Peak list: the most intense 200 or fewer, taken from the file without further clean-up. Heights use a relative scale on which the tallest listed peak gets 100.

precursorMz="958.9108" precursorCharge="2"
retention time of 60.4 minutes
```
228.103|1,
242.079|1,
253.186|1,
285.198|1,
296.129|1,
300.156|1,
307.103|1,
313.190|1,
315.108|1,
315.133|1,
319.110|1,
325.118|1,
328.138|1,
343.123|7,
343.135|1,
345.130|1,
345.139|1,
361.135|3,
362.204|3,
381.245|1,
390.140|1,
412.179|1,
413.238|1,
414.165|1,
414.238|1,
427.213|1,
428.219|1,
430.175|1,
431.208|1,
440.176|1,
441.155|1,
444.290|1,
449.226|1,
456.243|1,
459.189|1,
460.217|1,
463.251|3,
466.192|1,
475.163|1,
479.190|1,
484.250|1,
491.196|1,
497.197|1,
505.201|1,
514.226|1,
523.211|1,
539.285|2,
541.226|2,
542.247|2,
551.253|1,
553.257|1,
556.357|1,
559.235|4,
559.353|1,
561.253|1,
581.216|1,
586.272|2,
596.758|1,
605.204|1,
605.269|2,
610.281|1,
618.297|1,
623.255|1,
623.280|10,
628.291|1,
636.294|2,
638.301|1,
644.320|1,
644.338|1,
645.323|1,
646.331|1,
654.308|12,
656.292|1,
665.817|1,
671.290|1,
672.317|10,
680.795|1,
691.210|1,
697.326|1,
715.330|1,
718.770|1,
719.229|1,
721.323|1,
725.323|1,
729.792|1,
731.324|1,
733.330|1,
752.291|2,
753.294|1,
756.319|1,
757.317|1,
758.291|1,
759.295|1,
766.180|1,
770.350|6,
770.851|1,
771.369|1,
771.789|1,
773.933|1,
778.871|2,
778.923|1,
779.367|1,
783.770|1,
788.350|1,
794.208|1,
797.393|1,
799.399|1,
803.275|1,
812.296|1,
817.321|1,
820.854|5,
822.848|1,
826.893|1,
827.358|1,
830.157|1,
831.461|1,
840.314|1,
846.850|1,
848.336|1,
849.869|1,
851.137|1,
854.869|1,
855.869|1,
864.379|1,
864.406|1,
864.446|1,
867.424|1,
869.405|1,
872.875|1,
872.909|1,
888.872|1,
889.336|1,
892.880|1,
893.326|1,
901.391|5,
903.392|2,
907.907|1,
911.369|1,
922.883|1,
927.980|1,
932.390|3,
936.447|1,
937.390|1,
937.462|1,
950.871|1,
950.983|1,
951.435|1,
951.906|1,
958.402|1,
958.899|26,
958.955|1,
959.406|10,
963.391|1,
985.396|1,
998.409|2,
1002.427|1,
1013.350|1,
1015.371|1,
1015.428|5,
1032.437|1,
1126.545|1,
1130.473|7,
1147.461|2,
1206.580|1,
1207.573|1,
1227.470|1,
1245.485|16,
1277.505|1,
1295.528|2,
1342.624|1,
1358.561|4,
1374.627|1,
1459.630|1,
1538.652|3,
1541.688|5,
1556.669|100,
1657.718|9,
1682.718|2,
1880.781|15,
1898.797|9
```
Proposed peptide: DGSTPTIDDNMFC(cam)TGASK (confidence 0.99)
Precursor mass error: +7.4 ppm | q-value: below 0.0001 | Protein match: Haptoglobin-like (hp, A0A674E0A9) | Residues the ladder does not order: D1-G2, G15-K18
Peak labels: 362.204 = y4 | 463.251 = y5 +T | 623.280 = y6 +C(cam) | 770.350 = y7 +F | 901.391 = y8 +M | 1015.428 = y9 +N | 1130.473 = y10 +D | 1245.485 = y11 +D | 623.255 = y11++ | 1358.561 = y12 +I | 1459.630 = y13 +T | 1556.669 = y14 +P | 1657.718 = y15 +T | 872.875 = y16++ +S | 361.135 = b4 | 559.235 = b6 +PT | 672.317 = b7 +I | 1147.461 = b11 | 605.269 = y6-H2O | 1227.470 = y11-H2O | 1538.652 = y14-H2O | 820.854 = y15-NH3++ | 892.880 = y17-NH3++ | 242.079 = b3-H2O | 343.123 = b4-H2O | 440.176 = b5-H2O | 541.226 = b6-H2O | 654.308 = b7-H2O | 998.409 = b10-H2O | 1277.505 = b12-NH3 | 644.320 = a7 | 958.899 = prec++ | 300.156 = int. TPT | 319.110 = int. C(cam)TG | 413.238 = int. TPTI | 542.247 = int. PTIDD | 656.292 = int. PTIDDN | 645.323 = a7 isotope | 959.406 = prec++ isotope

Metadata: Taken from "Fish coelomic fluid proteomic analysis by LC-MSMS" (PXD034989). Enzyme: trypsin. The data come from timsTOF Pro.